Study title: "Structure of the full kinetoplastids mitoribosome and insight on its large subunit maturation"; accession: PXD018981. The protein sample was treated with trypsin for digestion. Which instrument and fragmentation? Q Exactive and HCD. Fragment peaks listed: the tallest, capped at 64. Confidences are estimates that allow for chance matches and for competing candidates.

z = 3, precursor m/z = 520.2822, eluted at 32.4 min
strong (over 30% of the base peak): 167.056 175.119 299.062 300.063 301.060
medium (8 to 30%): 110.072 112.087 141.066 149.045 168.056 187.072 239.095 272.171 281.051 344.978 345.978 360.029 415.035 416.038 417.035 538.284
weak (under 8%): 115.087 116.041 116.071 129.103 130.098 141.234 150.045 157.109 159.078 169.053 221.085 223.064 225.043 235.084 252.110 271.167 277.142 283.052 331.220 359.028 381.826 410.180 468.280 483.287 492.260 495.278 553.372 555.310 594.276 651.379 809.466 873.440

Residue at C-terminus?
R, arginine.

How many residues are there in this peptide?
13 amino acid residues.

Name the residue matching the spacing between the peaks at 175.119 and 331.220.
The match is arginine (R): gap 156.101, residue mass 156.101.

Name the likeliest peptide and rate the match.
ADNHRPLSISHRR
Estimated confidence: secure

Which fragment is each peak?
175.12,y1+
110.07,Imm-H
112.09,Imm-R-NH3
187.07,b2+
538.28,y4-NH3+
159.08,a2+
157.11,y1-H2O+
468.28,y3+
331.22,y2+
594.28,b5+
555.31,y4+
873.44,b8-H2O+
483.29,y8++

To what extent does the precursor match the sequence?
m/z calculated: 520.2818. Resulting error: +0.7 ppm.